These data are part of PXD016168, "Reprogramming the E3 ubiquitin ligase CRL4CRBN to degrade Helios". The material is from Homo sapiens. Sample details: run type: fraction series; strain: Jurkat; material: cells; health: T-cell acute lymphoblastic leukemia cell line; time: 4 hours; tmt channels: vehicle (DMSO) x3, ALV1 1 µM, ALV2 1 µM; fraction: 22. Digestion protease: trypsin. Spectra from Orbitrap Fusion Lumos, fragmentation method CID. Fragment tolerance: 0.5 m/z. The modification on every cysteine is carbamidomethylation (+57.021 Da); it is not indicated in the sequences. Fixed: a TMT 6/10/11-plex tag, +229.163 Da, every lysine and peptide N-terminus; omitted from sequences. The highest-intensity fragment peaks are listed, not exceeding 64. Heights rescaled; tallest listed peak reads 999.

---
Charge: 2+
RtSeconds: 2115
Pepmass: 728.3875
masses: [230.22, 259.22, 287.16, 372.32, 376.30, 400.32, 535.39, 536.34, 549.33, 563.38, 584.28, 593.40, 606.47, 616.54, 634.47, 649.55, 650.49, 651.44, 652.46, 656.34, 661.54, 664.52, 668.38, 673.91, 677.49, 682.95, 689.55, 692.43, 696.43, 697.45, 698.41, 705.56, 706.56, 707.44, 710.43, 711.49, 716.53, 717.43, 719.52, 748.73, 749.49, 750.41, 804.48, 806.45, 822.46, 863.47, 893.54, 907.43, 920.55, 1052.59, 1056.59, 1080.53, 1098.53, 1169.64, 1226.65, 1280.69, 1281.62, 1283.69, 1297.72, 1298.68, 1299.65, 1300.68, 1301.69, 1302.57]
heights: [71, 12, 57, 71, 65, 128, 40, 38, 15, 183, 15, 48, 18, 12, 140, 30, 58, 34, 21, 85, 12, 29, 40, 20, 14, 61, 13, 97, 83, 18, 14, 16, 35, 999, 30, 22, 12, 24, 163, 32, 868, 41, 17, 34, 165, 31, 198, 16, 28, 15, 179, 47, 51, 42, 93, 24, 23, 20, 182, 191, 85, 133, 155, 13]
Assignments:
y1 +K 376.30
y2 +C 536.34
y3 +G 593.40
y4 +G 650.49
y5 +G 707.44
y6 +D 822.46
y7 +A 893.54
y8 +Y 1056.59
y9 +L 1169.64
b1 +G 287.16
b2 +L 400.32
b3 +Y 563.38
b4 +A 634.47
b5 +D 749.49
b6 +G 806.45
b7 +G 863.47
b8 +G 920.55
b9 +C 1080.53
y6-H2O 804.48
a1 259.22
a2 372.32
a3 535.39
precursor-H2O(2+) 719.52
b5+i 750.41
Hits:
1. GLYADGGGCK (confidence 0.99)
Chemical formula: C57[13C]8H104N14[15N]2O19S; Precursor error: +0.8 ppm; Intensity explained: 66%; From protein: Zinc finger CCHC domain-containing protein 9 (ZCCHC9, Q8N567); Protein's organism: Homo sapiens; Precursor neutral mass: 1454.760 Da